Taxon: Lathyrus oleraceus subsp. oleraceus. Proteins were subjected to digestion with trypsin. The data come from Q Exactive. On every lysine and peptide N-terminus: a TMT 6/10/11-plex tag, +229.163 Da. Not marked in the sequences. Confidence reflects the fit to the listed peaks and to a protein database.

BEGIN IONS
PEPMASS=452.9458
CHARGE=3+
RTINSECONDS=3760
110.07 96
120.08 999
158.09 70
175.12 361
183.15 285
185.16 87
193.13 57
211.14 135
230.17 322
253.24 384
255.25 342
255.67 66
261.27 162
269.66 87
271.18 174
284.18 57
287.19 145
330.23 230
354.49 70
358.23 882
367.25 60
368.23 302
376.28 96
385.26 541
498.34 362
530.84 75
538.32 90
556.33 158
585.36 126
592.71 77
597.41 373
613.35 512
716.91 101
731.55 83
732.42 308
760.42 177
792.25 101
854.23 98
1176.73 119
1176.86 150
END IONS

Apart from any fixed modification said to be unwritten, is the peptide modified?
The answer is no.

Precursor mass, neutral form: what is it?
The value is 1355.816 Da, the product of (m/z − 1.00728) and 3.

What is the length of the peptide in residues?
11 residues in total.

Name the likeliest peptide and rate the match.
GAPTGFVLPIR - secure, 99%

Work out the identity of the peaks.
120.08	Imm-F
158.09	y(1)-17
175.12	y(1)
183.15	LP-28 internal
193.13	y(3)(2+)
211.14	LP internal
230.17	whole tag
271.18	y(2)-17
287.19	b(1)
330.23	a(2)
358.23	b(2)
367.25	y(3)-18
368.23	y(3)-17
385.26	y(3)
498.34	y(4)
538.32	b(4)-18
556.33	b(4)
585.36	a(5)
597.41	y(5)
613.35	b(5)
732.42	a(6)
760.42	b(6)